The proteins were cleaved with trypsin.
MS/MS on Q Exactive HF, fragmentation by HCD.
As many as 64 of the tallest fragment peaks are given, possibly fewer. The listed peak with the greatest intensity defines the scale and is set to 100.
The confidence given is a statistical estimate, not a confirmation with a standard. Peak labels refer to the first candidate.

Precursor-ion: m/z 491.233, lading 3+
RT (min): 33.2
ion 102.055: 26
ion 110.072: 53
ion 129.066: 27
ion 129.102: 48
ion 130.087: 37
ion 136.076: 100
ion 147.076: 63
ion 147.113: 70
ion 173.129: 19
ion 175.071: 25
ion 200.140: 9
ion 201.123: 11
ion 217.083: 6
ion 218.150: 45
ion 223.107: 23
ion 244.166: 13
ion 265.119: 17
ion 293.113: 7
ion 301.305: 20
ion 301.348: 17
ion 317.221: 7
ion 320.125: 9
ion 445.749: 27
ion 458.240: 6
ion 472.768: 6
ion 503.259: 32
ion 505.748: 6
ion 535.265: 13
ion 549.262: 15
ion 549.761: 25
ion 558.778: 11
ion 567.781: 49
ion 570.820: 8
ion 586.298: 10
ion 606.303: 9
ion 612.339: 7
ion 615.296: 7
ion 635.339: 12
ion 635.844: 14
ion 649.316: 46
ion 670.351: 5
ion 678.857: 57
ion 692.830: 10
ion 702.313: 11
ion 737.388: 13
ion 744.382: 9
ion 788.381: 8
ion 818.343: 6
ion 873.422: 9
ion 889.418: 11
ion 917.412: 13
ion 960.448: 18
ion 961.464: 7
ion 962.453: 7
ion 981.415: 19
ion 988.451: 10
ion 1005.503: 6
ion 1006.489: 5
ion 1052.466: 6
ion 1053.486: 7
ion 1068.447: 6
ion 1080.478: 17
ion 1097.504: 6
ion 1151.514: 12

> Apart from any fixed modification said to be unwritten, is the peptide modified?
No, nothing to report.

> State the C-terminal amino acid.
It is lysine (K).

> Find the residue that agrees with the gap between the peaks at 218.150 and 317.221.
The gap equals 99.071 and corresponds to valine (V), which has a residue mass of 99.068.

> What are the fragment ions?
* 102.055 = Imm-E
* 129.102 = y1-H2O
* 130.087 = y1-NH3
* 136.076 = Imm-Y
* 147.076 = a2
* 147.113 = y1
* 175.071 = b2
* 200.140 = y2-H2O
* 201.123 = y2-NH3
* 218.150 = y2
* 265.119 = int(YE-CO)
* 293.113 = int(YE)
* 317.221 = y3
* 320.125 = b3-H2O
* 445.749 = y9^2
* 503.259 = y10^2
* 558.778 = y11-H2O^2
* 567.781 = y11^2
* 649.316 = y12^2
* 692.830 = y13^2
* 1005.503 = y10

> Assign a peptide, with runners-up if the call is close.
SSYEDMGRSAAVAK [confident]

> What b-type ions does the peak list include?
b2.

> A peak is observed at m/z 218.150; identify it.
The peak at m/z 218.150 is the ion y2, which here means the last 2 residues (AK), charge 1+.

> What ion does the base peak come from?
Identity of m/z 136.076: Imm-Y - the immonium ion of tyrosine.